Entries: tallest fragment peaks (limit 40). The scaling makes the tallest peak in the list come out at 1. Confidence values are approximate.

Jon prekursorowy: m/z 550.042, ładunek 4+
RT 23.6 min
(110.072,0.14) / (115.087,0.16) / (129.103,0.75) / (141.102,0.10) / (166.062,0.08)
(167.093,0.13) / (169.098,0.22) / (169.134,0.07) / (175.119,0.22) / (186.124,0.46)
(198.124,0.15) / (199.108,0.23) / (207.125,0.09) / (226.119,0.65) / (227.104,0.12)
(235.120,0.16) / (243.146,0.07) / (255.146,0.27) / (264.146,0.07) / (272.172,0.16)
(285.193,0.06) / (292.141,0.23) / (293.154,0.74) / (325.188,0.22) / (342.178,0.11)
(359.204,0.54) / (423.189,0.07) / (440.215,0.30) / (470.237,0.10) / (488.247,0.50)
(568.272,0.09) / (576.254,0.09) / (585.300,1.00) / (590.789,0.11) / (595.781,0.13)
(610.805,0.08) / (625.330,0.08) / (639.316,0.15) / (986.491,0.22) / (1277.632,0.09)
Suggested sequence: VGKPQVDPVPH[Carbamidomethyl]GTGSVPESPR [doubtful]
Fragment assignments: 175.119 -> y1 | 272.172 -> y2 | 359.204 -> y3 | 488.247 -> y4 | 585.300 -> y5 | 293.154 -> y5 2+ | 986.491 -> y10 | 590.789 -> y11 2+ | 1277.632 -> y12 | 639.316 -> y12 2+ | 285.193 -> b3 | 255.146 -> y2-NH3 | 342.178 -> y3-NH3 | 470.237 -> y4-H2O | 568.272 -> y5-NH3 | 129.103 -> a2 | 186.124 -> internal-GK | 198.124 -> internal-PQ-CO | 199.108 -> internal-PE-CO | 226.119 -> internal-PQ | 227.104 -> internal-PE | 264.146 -> internal-PH[Carbamidomethyl]-CO | 292.141 -> internal-PH[Carbamidomethyl] | 325.188 -> internal-PQV | 440.215 -> internal-PQVD | 110.072 -> H immonium

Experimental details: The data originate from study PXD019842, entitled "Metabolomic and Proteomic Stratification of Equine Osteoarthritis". Sample species: Equus caballus. The sample: material: synovial fluid; extract: native (no depletion). Peptides were generated by digestion with trypsin. Recorded on Q Exactive.